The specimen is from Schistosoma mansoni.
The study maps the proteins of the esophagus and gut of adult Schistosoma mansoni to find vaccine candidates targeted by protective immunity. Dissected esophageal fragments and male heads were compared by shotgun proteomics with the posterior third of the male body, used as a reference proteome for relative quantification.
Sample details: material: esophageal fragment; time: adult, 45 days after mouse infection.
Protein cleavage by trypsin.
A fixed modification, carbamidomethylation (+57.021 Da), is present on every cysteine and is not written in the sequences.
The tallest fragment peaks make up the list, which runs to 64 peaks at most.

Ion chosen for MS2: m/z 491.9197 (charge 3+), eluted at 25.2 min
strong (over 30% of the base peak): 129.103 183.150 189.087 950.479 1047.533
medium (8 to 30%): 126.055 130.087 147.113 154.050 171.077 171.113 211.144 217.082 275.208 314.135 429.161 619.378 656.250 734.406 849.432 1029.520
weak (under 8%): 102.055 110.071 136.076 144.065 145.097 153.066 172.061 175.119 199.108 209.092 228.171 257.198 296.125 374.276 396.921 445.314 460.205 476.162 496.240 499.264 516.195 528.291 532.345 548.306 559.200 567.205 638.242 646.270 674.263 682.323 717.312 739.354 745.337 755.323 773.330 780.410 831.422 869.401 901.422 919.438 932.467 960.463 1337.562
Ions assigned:
- 147.113: y1 +K
- 275.208: y2 +K
- 374.276: y3 +V
- 445.314: y4 +A
- 532.345: y5 +S
- 619.378: y6 +S
- 734.406: y7 +D
- 849.432: y8 +D
- 950.479: y9 +T
- 1047.533: y10 +P
- 217.082: b2 +SE
- 314.135: b3 +P
- 129.103: y1-H2O
- 130.087: y1-NH3
- 257.198: y2-H2O
- 831.422: y8-H2O
- 932.467: y9-H2O
- 1029.520: y10-H2O
- 296.125: b3-H2O
- 189.087: a2
- 171.113: internal AV
- 183.150: internal PL-CO
- 199.108: internal PT
- 211.144: internal PL
- 228.171: internal VK
- 429.161: internal PTDD
- 516.195: internal PTDDS
- 102.055: immonium E
Candidates, best first:
* SEPLPTDDSSAVKK	0.99
Modifications: none | Formula: C62H104N16O25 | Monoisotopic mass: 1472.7359 Da | Matched intensity: 76% | Cleavages seen: 12 of 13 | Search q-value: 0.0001 | Precursor neutral mass: 1472.737 Da | Order taken from the database: S1-E2